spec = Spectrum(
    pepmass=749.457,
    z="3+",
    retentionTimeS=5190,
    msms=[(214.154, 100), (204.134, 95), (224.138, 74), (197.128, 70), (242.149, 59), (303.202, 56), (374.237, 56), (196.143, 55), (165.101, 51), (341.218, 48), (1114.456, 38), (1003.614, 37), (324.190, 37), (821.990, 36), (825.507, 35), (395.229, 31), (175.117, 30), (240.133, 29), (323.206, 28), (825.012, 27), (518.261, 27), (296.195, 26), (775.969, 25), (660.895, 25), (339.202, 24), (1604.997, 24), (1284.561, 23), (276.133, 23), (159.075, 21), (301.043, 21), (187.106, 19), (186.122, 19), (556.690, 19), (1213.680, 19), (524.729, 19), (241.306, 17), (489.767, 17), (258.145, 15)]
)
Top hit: QLVASVVLEQRPLVQLVAVGK, 90%
Chemical formula: C102H180N28O28
Explained intensity: 57%
Bond coverage: 6 of 20
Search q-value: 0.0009
Protein: Uncharacterized protein (NITMOv2_3138, A0A0K2GG02)
Position in protein: 186-206
Species: Nitrospira moscoviensis
Observed mass: 2245.349 Da
Order taken from the database: Q1-L2, A4-V6, V7-V17, G20-K21
Marked peaks:
| m/z | ion |
|---|---|
| 159.075 | int(AS) |
| 186.122 | y2-H2O |
| 187.106 | y2-NH3 |
| 204.134 | y2 |
| 214.154 | a2 |
| 224.138 | b2-H2O |
| 240.133 | int(VAS-H2O) |
| 242.149 | b2 |
| 258.145 | int(VAS) |
| 303.202 | y3 |
| 323.206 | b3-H2O |
| 324.190 | b3-NH3 |
| 341.218 | b3 |
| 374.237 | y4 |
| 395.229 | b4-NH3 |
| 821.990 | b15-H2O(2+) |
| 825.012 | y15(2+) |
| 825.507 | y15(2+) M+1 |

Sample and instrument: The biological source of the sample is Nitrospira moscoviensis. Sample details: run type: fraction series; strain: M-1; genome: NZ_CP011801.1; material: cells; medium: NOB mineral salts medium with nitrite; setting: membrane bioreactor, steady state; extract: soluble protein fraction, high pH reversed-phase fractionated; fraction: high pH fraction 8. Protein digestion was performed with trypsin. The peptides were measured on Q Exactive.